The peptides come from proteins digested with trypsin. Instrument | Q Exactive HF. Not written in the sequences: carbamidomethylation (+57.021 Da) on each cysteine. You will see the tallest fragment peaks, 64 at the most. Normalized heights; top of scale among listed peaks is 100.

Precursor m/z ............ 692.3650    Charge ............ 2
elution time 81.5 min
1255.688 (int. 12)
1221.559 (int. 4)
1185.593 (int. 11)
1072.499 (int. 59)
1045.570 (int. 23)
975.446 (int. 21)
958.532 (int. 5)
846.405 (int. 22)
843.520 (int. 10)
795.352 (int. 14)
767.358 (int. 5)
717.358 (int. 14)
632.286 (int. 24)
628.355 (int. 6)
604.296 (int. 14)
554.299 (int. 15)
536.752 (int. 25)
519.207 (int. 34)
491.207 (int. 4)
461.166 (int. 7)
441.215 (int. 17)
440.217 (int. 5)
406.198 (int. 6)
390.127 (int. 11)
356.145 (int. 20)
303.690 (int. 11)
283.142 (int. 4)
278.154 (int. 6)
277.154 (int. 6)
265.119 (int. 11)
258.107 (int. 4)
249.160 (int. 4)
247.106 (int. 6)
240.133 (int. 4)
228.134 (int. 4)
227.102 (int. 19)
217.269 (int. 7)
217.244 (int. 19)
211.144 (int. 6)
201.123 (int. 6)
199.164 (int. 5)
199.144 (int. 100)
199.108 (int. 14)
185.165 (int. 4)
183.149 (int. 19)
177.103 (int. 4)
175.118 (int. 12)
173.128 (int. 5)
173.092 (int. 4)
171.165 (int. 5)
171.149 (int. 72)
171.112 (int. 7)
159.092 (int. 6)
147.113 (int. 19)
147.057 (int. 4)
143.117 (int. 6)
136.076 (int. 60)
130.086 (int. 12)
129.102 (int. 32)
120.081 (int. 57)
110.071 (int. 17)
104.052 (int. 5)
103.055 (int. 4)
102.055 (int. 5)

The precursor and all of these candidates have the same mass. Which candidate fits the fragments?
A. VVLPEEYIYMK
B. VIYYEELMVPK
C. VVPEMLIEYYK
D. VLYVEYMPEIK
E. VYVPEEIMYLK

Best fit: A
Totals of matched b and y ions: 11 for A, 1 for B, 3 for C, 1 for D and 3 for E.

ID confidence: 0.99
Annotation: 102.055: imm. E, 104.052: imm. M, 129.102: y1-H2O+, 130.086: y1-NH3+, 136.076: imm. Y, 147.113: y1+, 171.149: a2+, 183.149: int LP-CO, 199.108: int PE-CO, 199.144: b2+, 211.144: int LP, 227.102: int PE, 249.160: int YI-CO, 277.154: int YI, 278.154: y2+, 356.145: int PEE, 406.198: int EYI, 440.217: int YIY, 441.215: y3+, 519.207: int PEEY, 536.752: y8++, 554.299: y4+, 717.358: y5+, 795.352: int PEEYIY, 846.405: y6+, 975.446: y7+, 1072.499: y8+, 1185.593: y9+